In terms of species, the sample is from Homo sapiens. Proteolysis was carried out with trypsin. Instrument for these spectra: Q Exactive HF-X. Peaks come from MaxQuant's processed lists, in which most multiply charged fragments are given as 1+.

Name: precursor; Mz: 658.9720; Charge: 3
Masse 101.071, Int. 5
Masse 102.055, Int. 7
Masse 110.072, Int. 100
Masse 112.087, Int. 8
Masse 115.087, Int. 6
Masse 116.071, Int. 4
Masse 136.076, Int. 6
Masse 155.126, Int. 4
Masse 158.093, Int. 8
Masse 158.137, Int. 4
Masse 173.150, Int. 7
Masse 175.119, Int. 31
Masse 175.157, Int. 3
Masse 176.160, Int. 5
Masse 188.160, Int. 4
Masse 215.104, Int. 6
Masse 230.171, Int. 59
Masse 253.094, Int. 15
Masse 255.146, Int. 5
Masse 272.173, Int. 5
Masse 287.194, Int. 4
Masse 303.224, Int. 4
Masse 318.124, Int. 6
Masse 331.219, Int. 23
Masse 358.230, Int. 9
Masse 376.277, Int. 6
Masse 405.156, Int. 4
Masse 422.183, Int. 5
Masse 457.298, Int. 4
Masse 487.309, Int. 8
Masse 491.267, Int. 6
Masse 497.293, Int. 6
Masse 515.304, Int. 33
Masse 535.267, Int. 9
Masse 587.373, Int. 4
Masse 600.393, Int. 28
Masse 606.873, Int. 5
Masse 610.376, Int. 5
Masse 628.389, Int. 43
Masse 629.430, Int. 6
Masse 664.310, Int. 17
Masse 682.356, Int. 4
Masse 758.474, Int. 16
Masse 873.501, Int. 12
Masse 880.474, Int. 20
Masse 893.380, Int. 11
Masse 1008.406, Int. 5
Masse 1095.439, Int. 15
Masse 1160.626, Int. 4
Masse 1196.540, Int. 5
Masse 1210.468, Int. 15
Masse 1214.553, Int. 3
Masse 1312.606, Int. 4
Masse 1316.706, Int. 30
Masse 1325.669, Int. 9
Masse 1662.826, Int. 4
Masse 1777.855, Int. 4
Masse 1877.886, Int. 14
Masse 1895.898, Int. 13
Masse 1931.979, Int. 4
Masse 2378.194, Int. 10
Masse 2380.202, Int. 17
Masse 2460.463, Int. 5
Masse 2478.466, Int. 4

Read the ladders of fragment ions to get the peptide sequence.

A neutral mass of 1973.894 Da follows from the precursor at m/z 658.9720 with charge 3+.

In the y series, reading runs from the C-terminus and begins at water plus a proton (19.018):
y1 175.119: +156.101 = R
y3 422.183: +247.064 = perhaps C(+57.02) + S (order unknown)
y4 535.267: +113.084 = L/I
y5 664.310: +129.043 = E
y7 893.380: +229.070 = perhaps D + N (order unknown)
y8 1008.406: +115.026 = D
y9 1095.439: +87.033 = S
y10 1210.468: +115.029 = D
Going from the last y ion to the whole peptide (MH+): 764.43 = an open gap

b ladder, read from the N-terminal end, beginning with a proton (1.007):
b1 331.219: +330.212 = T with the terminal +229.16
b3 515.304: +184.085 = perhaps P + S (order unknown)
b4 628.389: +113.085 = L/I
b6 880.474: +252.085 = perhaps D + H (order unknown)

Across the two ladders, b 628.389 to the complement of y 1210.468: 137.05 = H

That gives [TMT6plex]-T[184.085 Da]LHDSD[229.070 Da]EL[247.064 Da]R; these steps do not settle the rest. L is written for L/I.

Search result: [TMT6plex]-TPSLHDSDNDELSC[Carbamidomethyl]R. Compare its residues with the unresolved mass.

PS weighs 184.085, for the gap of 184.085.
ND weighs 229.070, for the gap of 229.070.
SC[Carbamidomethyl] weighs 247.063, for the gap of 247.064.
The peptide's calculated mass is 1973.895 Da.

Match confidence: 99%
Fragment matches:
ion	m/z
y1	175.119
y3	422.183
y4	535.267
y5	664.310
y7	893.380
y8	1008.406
y9	1095.439
y10	1210.468
b1	331.219
b3	515.304
b4	628.389
b6	880.474
y1-NH3	158.093
y2-NH3	318.124
y3-NH3	405.156
b3-H2O	497.293
b4-H2O	610.376
a1	303.224
a3	487.309
a4	600.393
internal HD	253.094
immonium E	102.055
immonium H	110.072
immonium R-NH3	112.087
intact tag	230.171